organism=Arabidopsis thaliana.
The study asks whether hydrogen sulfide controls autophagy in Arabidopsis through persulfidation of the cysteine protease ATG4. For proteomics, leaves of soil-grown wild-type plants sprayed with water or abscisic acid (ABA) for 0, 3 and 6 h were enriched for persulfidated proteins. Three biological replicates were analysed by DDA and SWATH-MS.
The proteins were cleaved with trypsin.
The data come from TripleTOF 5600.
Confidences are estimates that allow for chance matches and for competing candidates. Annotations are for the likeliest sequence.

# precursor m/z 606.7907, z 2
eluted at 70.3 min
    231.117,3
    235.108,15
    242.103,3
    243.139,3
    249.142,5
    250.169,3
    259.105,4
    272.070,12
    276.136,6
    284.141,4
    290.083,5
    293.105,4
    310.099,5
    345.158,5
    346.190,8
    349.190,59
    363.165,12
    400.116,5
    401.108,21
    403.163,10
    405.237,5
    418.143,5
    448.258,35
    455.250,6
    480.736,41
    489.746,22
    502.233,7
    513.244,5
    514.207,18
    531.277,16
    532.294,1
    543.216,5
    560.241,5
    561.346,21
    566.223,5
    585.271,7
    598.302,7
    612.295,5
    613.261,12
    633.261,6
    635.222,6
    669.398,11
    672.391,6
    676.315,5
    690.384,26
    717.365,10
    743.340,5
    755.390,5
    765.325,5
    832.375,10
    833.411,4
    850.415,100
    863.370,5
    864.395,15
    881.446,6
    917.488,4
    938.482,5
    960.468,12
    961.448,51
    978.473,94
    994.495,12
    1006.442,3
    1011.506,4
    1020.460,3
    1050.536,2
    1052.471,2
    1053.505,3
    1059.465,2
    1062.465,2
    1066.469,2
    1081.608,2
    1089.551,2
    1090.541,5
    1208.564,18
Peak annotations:
| m/z | ion |
|---|---|
| 231.117 | internal VM |
| 235.108 | b2+ |
| 276.136 | internal FQ |
| 345.158 | b3-H2O+ |
| 349.190 | y3+ |
| 363.165 | b3+ |
| 403.163 | internal C(cam)EL |
| 448.258 | y4+ |
| 480.736 | y8-H2O++ |
| 489.746 | y8++ |
| 502.233 | internal C(cam)ELV |
| 561.346 | y5+ |
| 690.384 | y6+ |
| 765.325 | b6+ |
| 850.415 | y7+ |
| 864.395 | b7+ |
| 960.468 | y8-H2O+ |
| 961.448 | y8-NH3+ |
| 978.473 | y8+ |
| 1066.469 | b9+ |
Sequence: SFQC(cam)ELVMAK
Confidence: 0.99
Theoretical neutral mass: 1211.5679 Da
Explained intensity: 62%
Neutral mass: 1211.567 Da